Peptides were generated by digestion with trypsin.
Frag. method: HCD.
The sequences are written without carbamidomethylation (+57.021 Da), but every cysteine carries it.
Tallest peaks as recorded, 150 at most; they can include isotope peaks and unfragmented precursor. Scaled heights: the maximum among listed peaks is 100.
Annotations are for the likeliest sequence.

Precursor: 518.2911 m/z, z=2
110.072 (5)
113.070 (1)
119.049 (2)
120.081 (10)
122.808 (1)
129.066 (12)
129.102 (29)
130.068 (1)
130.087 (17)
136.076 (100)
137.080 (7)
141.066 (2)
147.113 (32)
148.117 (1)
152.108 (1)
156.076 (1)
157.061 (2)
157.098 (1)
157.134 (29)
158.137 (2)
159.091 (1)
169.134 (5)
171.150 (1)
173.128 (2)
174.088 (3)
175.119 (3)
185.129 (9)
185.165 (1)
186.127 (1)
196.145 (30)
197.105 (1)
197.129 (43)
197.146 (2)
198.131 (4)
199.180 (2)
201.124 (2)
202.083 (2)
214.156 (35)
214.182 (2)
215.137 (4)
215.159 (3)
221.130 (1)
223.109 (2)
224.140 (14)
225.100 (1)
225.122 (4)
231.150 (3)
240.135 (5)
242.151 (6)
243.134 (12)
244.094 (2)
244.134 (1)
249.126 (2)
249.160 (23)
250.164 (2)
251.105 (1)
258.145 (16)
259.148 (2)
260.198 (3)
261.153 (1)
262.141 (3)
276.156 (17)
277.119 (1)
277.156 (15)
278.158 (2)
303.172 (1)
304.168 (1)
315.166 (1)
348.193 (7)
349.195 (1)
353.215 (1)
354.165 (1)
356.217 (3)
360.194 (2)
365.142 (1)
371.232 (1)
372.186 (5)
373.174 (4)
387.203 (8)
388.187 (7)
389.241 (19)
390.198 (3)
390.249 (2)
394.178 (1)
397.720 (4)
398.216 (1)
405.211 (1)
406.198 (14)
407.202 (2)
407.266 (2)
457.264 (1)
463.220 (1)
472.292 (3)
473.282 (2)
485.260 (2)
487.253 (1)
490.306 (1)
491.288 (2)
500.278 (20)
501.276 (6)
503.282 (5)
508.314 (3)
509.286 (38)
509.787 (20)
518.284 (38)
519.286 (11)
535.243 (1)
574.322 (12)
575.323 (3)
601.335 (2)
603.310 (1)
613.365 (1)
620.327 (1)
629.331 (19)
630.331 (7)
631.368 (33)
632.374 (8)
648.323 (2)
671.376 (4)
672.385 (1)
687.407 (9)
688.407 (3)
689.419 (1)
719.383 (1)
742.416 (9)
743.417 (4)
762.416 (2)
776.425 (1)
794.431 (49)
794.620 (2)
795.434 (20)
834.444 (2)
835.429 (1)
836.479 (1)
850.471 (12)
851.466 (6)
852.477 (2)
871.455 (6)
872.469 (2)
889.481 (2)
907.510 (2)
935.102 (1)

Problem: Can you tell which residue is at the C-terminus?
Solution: K, lysine.

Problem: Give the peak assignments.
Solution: {"147.113": "y1", "276.156": "y2", "389.241": "y3", "631.368": "y5", "794.431": "y6", "397.720": "y6 2+", "907.510": "y7", "242.151": "b2", "405.211": "b3", "129.102": "y1-H2O", "130.087": "y1-NH3", "258.145": "y2-H2O", "371.232": "y3-H2O", "500.278": "y4-H2O", "613.365": "y5-H2O", "776.425": "y6-H2O", "224.140": "b2-H2O", "225.122": "b2-NH3", "387.203": "b3-H2O", "388.187": "b3-NH3", "629.331": "b5-H2O", "742.416": "b6-H2O", "871.455": "b7-H2O", "214.156": "a2", "509.286": "precursor-H2O 2+", "243.134": "int LE", "249.160": "int IY-CO", "277.156": "int IY", "356.217": "int LEL", "406.198": "int YLE", "485.260": "int LELE", "519.286": "int IYLE", "136.076": "imm. Y", "137.080": "imm. Y M+1", "148.117": "y1 M+1", "215.159": "a2 M+1", "250.164": "int IY-CO M+1", "259.148": "y2-H2O M+1", "278.158": "int IY M+1", "390.249": "y3 M+1", "407.202": "int YLE M+1", "509.787": "precursor-H2O 2+ M+1", "630.331": "b5-H2O M+1", "632.374": "y5 M+1", "743.417": "b6-H2O M+1", "795.434": "y6 M+1"}

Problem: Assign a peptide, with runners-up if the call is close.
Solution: QIYLELEK, probability 0.99

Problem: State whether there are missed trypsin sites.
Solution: None.

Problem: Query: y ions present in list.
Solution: y1, y2, y3, y5, y6 and y7.